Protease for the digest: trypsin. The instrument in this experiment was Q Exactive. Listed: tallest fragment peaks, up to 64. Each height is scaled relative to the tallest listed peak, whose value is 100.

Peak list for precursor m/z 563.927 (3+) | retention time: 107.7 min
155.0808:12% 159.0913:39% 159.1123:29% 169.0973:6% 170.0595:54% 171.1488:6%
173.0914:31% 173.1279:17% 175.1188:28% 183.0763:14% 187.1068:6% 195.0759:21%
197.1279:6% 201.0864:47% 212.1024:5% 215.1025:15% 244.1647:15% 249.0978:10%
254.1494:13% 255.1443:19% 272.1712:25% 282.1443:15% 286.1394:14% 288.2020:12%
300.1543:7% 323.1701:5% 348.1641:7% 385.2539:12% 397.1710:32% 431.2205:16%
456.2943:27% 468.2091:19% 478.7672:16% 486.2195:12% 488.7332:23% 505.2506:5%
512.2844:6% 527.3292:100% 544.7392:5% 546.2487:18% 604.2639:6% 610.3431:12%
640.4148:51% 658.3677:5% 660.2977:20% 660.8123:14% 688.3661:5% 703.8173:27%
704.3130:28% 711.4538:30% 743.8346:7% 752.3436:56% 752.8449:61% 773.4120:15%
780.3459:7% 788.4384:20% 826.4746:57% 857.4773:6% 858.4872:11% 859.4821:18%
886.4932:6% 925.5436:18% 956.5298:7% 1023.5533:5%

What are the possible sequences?
- WPSLDDDRAEGC(cam)IR, firm

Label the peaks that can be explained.
159.0913 → W immonium
175.1188 → y1
288.2020 → y2
431.2205 → y7^2+
488.7332 → y8^2+
505.2506 → y4
546.2487 → y9^2+
660.2977 → y11^2+
703.8173 → y12^2+
704.3130 → y12^2+ 13C
743.8346 → y13-NH3^2+
752.3436 → y13^2+
752.8449 → y13^2+ 13C

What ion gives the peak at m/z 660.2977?
The m/z 660.2977 peak is y11^2+, meaning the last 11 residues (LDDDRAEGCIR), charge 2+.

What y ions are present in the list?
y1, y2, y4, y7, y8, y9, y11, y12 and y13.

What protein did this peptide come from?
Dihydroxy-acid dehydratase (ilvD, Q9I6E0), residues 395 to 408.

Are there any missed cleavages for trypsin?
1; cleavage was missed after R8.